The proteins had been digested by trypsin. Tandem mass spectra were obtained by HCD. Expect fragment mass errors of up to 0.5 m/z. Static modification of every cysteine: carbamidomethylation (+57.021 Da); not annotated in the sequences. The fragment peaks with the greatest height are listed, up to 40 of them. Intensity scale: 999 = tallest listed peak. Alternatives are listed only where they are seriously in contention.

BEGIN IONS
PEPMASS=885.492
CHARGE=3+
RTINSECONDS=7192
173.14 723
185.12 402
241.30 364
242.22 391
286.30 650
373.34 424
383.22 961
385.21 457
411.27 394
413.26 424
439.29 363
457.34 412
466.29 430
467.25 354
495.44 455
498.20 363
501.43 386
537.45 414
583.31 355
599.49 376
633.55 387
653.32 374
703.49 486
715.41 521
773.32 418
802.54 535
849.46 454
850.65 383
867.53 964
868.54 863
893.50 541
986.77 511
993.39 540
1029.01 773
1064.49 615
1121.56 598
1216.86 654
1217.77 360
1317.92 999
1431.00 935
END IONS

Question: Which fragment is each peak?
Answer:
| m/z | ion |
|---|---|
| 373.34 | y3 |
| 501.43 | y4 |
| 703.49 | y6 |
| 802.54 | y7 |
| 986.77 | y9 |
| 1216.86 | y11 |
| 1317.92 | y12 |
| 1431.00 | y13 |
| 893.50 | y17^2+ |
| 633.55 | y18^3+ |
| 993.39 | y19^2+ |
| 1029.01 | y20^2+ |
| 1064.49 | y21^2+ |
| 1121.56 | y22^2+ |
| 173.14 | b2 |
| 286.30 | b3 |
| 599.49 | b6 |
| 1217.77 | y11 13C |

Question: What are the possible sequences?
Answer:
1. TALQNAASIGALILTTEAIVSDKPEK, probability 99%

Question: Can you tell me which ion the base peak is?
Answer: The peak at m/z 1317.92 comes from y12, that is, the last 12 residues (TTEAIVSDKPEK), charge 1+.

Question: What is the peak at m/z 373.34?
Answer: The identity of the m/z 373.34 peak is y3: the last 3 residues (PEK), charge 1+.